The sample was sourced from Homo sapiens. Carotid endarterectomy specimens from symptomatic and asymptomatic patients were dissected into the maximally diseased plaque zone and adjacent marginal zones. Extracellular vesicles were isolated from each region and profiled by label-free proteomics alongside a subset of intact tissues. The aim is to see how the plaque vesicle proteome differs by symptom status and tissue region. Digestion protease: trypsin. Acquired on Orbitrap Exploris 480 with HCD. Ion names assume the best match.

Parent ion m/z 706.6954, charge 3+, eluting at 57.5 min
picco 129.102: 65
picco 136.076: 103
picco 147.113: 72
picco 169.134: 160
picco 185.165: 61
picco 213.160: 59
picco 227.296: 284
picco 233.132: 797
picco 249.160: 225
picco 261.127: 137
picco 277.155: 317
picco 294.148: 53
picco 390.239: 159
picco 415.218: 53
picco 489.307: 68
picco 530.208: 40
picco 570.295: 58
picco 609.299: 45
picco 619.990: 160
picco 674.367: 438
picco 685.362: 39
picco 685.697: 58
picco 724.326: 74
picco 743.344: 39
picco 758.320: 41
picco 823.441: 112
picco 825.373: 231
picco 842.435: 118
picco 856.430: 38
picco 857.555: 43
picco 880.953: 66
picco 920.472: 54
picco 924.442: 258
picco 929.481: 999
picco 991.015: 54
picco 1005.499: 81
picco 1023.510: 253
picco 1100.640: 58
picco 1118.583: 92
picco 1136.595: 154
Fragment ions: y1 +K = 147.113; y7 = 857.555; y9 +QD = 1100.640; y14(2+) = 823.441; y15(2+) +D = 880.953; y16(2+) +P = 929.481; y16(3+) = 619.990; b2 +M[Oxidation]L = 261.127; y1-18 = 129.102; y16-18(2+) = 920.472; a2 = 233.132; p-64(3+) = 685.362; internal-PDSTE = 530.208; p-64(3+) iso1 = 685.697
Assignment: M[Oxidation]LPDSTEIDQDTINRIIK
Posterior probability: 90%
Elemental formula: C89H152N24O33S
Monoisotopic mass: 2117.0674 Da
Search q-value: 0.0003
Protein: Collagen alpha-2(VI) chain (COL6A2, P12110)
Protein positions: 219-236
Protein's organism: Homo sapiens
Termini: one end was not made by the enzyme
Residues the ladder does not order: M1-L2, S5-D9, Q10-D11, T12-I17